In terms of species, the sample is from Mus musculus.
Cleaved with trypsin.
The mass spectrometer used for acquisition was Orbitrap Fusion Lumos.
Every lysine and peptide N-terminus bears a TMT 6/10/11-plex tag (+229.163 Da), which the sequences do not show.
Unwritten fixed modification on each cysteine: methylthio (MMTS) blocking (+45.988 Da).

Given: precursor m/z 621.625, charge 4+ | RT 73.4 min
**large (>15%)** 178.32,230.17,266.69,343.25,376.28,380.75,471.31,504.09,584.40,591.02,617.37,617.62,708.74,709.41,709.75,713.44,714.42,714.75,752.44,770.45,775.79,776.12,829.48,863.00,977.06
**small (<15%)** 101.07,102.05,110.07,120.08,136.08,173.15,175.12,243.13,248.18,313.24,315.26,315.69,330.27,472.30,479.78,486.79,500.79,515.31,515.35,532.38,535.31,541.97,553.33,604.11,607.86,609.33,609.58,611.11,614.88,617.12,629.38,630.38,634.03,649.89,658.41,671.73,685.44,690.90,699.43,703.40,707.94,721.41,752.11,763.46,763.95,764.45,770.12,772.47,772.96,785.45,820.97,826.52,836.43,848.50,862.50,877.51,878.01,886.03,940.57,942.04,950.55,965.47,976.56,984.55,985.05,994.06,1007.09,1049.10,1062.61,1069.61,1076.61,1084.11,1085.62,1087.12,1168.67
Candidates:
1. IQLELNQ(-nh3)VKSEIDRK - 70%
Annotated peaks:
Imm-Q: 101.07
Imm-E: 102.05
tag ion: 230.17
y2^2: 266.69
a1: 315.26
y3-NH3^2: 315.69
b1: 343.25
y1: 376.28
y4^2: 380.75
b2: 471.31
y6-H2O^2: 479.78
y9^3: 515.31
y2-NH3: 515.35
y2: 532.38
y10^3: 553.33
b3: 584.40
y11^3: 591.02
precursor-H2O^4: 617.12
precursor-NH3^4: 617.37
precursor-NH3^4+i: 617.62
y3-NH3: 630.38
y12^3: 634.03
y7-H2O^2: 658.41
y13^3: 671.73
a4: 685.44
b14^3: 703.40
y8-H2O^2: 707.94
b4: 713.44
y14^3: 714.42
y14^3+i: 714.75
y9-H2O^2: 763.46
y9-NH3^2: 763.95
y9-NH3^2+i: 764.45
y9^2: 772.47
y9^2+i: 772.96
y10-NH3^2: 820.97
b5: 826.52
y10^2: 829.48
b11^2: 862.50
b11^2+i: 863.00
y11-NH3^2: 877.51
y11-NH3^2+i: 878.01
y11^2: 886.03
b6: 940.57
y12-NH3^2: 942.04
y12^2: 950.55
y6: 976.56
y13^2: 1007.09
y14-NH3^2: 1062.61